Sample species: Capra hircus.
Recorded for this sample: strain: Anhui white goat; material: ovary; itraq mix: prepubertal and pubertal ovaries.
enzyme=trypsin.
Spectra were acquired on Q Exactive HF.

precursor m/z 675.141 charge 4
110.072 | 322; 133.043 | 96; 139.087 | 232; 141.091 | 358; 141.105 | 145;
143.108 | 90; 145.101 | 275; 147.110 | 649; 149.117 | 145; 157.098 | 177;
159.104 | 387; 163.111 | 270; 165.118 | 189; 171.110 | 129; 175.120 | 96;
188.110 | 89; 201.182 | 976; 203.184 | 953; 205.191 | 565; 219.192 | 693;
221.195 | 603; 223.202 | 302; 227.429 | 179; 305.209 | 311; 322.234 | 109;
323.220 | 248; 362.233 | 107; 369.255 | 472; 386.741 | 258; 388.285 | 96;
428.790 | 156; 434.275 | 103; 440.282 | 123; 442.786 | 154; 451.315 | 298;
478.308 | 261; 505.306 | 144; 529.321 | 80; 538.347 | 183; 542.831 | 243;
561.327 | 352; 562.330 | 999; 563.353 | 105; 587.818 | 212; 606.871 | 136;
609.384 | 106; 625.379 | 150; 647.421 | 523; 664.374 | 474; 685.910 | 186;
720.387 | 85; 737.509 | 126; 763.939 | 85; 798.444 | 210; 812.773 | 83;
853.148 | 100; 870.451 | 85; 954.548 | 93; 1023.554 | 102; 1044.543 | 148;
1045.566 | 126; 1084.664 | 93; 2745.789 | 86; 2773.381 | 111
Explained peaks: 451.32: y1 | 538.35: y2 | 609.38: y3 | 685.91: y7^2+ | 737.51: b1 | 369.26: b1^2+ | 442.79: b2^2+ | 478.31: b3^2+ | 1084.66: b4 | 542.83: b4^2+ | 606.87: b5^2+ | 664.37: b6^2+ | 798.44: y9-H2O^2+ | 434.28: b2-NH3^2+ | 305.21: cleaved tag
Call: (itraq8)-K(itraq8)FAEQDAK(itraq8)EEASK(itraq8)
Probability correct: 0.99
Mods: an iTRAQ 8-plex tag on the N-terminus, an iTRAQ 8-plex tag on K1, an iTRAQ 8-plex tag on K8 and an iTRAQ 8-plex tag on K13
Chemical formula: C91[13C]28H197N29[15N]4O36
Calculated mass: 2696.5420 Da
Cleavages seen: 9 of 12
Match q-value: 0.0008
Protein's organism: Capra hircus
Measured neutral mass: 2696.535 Da
Residues whose order the peaks leave open: A7-E10